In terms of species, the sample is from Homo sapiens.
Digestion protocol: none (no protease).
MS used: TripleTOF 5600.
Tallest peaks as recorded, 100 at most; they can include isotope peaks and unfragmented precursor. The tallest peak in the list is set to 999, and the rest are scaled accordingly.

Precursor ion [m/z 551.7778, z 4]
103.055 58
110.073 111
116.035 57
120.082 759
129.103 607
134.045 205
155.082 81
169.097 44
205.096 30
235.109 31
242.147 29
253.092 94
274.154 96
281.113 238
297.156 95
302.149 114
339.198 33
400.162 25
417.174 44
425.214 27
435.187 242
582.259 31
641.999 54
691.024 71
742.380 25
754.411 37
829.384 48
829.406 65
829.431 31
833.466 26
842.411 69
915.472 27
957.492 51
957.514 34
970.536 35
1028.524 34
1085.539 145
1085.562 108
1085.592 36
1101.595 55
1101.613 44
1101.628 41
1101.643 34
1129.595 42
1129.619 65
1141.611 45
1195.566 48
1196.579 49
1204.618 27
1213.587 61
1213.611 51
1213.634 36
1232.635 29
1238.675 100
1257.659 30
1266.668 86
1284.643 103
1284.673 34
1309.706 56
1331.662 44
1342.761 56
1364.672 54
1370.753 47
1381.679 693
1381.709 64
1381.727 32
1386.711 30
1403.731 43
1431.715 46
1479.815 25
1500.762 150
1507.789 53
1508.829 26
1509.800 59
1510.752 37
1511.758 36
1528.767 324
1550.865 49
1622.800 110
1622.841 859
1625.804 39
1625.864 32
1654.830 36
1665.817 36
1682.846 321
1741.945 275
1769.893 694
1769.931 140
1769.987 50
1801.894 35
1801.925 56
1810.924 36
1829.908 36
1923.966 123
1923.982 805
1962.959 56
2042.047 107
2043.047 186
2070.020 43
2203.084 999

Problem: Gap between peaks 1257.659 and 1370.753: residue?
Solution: The gap equals 113.094 and corresponds to leucine or isoleucine (L/I), which has a residue mass of 113.084.

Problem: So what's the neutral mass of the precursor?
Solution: 2203.082 Da, which is the difference m/z − 1.00728 multiplied by 4.

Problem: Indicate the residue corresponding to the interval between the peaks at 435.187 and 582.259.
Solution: The gap is 147.072, which matches phenylalanine (F), residue mass 147.068.

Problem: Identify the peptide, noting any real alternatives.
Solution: (+42.01)-AKPAQGAKYRGSIHDFPGFD (99%)

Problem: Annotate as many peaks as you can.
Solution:
110.073,H immonium
116.035,y(1)-18
120.082,F immonium
134.045,y(1)
242.147,b(2)
281.113,y(2)
297.156,int PAQ
302.149,int FPG
339.198,b(3)
400.162,int HDF
417.174,y(4)-18
425.214,int PAQGA
435.187,y(4)
582.259,y(5)
641.999,b(18)^3
691.024,b(19)^3
754.411,b(14)^2
957.514,b(9)
1257.659,b(12)
1342.761,a(13)
1370.753,b(13)
1622.841,b(15)
1769.893,b(16)
1923.982,b(18)
1962.959,y(18)

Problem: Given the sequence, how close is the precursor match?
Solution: The calculated value is m/z 551.7775, and the resulting error is +0.5 ppm.